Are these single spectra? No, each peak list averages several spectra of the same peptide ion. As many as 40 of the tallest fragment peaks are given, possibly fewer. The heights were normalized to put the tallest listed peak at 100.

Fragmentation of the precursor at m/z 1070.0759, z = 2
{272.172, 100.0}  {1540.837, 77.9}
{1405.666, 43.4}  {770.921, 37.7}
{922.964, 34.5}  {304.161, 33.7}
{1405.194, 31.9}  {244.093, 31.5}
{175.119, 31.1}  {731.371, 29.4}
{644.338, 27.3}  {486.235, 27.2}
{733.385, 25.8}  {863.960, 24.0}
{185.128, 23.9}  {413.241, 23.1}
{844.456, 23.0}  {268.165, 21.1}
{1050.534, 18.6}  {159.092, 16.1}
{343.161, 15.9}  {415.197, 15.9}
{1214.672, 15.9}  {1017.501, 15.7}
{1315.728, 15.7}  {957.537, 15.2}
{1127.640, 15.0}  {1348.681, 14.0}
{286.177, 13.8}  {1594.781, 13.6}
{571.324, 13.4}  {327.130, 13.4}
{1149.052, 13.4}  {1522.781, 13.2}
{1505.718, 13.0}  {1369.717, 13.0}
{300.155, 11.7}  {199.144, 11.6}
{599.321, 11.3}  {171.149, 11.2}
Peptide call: IAIDWPQTSGLILSPKDER
Posterior probability: 99%
Modified residues: none
Monoisotopic mass: 2138.1372 Da
Intensity explained: 51%
Bond coverage: 12 of 18
Protein's organism: Escherichia coli
Residues whose order the peaks leave open: I1-A2, I3-D4, P6-Q7, G10-L11, P15-D17
Fragment annotation:
y(1)	175.119
y(2)	304.161
y(5)	644.338
y(6)	731.371
y(7)	844.456
y(8)	957.537
y(10)	1127.640
y(11)	1214.672
y(12)	1315.728
y(14)	1540.837
y(14)++	770.921
y(15)++	863.960
b(2)	185.128
b(4)	413.241
b(5)	599.321
a(5)	571.324
int(AID)	300.155
int(IDW)	415.197
int(AIDW)	486.235
immonium W	159.092

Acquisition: Organism: Escherichia coli. Acquired with HCD fragmentation.